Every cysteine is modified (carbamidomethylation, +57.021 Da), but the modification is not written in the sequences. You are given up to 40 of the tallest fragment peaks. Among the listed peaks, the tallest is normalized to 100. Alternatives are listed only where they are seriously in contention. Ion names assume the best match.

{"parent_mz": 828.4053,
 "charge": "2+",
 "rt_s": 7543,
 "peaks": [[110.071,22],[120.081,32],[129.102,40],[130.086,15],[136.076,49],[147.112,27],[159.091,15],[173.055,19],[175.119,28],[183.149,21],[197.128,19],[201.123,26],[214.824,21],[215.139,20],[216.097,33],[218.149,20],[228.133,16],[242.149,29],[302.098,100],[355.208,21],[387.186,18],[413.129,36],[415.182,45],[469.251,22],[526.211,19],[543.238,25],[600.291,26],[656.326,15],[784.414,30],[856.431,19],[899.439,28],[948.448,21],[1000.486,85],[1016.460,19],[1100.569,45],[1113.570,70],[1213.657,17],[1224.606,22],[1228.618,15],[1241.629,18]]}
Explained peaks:
| m/z | ion |
|---|---|
| 147.112 | y1 +K |
| 218.149 | y2 +A |
| 355.208 | y3 +H |
| 469.251 | y4 +N |
| 600.291 | y5 +M |
| 784.414 | y7 +AL |
| 899.439 | y8 +D |
| 1000.486 | y9 +T |
| 1113.570 | y10 +I |
| 1241.629 | y11 +Q |
| 173.055 | b2 +N[+0.9840]G |
| 302.098 | b3 +E |
| 415.182 | b4 +L |
| 543.238 | b5 +Q |
| 656.326 | b6 +I |
| 129.102 | y1-H2O |
| 130.086 | y1-NH3 |
| 201.123 | y2-NH3 |
| 1224.606 | y11-NH3 |
| 526.211 | b5-NH3 |
| 387.186 | a4 |
| 197.128 | int IT-H2O |
| 215.139 | int IT |
| 242.149 | int LQ |
| 110.071 | immonium H |
Best hit: N[+0.9840]GELQITDALMNHAK
Match confidence: 0.98
Molecular formula: C69H114N20O25S
Precursor error: -1.5 ppm
Bond coverage: 12 of 14
Measured neutral mass: 1654.796 Da

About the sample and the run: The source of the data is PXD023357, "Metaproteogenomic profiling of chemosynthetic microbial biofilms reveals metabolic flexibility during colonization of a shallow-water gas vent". Sample details: organism: microbial mat metagenome (Epsilon- and Gammaproteobacteria); material: filamentous microbial biofilm; setting: shallow-water marine gas vent, about 3 m depth; extract: total protein, Laemmli buffer and urea, in-gel trypsin digest; method: label-free nanoLC-MS/MS, C18, Q Exactive HF, data-dependent acquisition. Digestion: trypsin.